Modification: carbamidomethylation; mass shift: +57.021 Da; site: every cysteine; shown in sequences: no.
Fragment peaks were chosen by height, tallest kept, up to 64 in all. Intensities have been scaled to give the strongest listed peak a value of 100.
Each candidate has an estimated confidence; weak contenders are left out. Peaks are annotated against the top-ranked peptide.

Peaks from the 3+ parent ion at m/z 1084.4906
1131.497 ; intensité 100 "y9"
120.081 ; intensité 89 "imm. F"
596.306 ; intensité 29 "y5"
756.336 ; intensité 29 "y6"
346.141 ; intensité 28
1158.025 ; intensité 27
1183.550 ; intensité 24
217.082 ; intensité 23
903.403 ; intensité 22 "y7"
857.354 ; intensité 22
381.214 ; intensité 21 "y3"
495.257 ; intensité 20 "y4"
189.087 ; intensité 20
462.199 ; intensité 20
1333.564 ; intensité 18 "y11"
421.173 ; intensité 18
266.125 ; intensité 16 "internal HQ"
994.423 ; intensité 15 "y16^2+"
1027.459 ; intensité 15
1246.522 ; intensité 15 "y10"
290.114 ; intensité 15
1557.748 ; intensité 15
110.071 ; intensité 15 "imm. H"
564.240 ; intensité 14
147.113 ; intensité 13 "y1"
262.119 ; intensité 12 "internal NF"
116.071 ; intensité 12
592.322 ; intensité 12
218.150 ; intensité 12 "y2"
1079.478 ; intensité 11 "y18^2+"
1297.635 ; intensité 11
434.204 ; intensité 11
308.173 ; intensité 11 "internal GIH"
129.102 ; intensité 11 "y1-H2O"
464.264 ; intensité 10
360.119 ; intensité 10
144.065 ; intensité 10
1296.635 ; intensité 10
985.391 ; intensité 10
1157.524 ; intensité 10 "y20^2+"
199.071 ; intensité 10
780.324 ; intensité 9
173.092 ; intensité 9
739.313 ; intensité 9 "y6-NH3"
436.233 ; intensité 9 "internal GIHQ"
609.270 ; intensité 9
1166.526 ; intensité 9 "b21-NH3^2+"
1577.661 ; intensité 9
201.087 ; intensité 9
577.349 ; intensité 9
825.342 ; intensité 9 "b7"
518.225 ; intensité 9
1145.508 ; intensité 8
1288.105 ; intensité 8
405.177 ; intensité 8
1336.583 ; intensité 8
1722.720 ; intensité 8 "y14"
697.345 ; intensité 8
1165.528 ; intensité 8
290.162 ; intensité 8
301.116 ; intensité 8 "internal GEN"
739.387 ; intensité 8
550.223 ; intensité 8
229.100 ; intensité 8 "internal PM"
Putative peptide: ETFGENFIGVGIHQFNQSDPMFCTNYAK (0.99)
PTMs: only the fixed ones
Calculated monoisotopic mass: 3250.4488 Da
Precursor mass error: +0.4 ppm
Matched intensity: 52%
Cleavages seen: 15 of 27
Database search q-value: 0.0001
From protein: Hemin-binding protein (CUB97_01420, A0A2M8M762)
Residues whose order the peaks leave open: E1-F7, G9-V10, G11-I12, H13-Q14, F15-Q17, P20-M21

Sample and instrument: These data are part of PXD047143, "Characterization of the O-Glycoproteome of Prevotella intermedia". Sample origin: Prevotella intermedia ATCC 25611 = DSM 20706. Experimental condition: strain: ATCC 25611. Protease: trypsin. The peptides were measured on Orbitrap Fusion Lumos.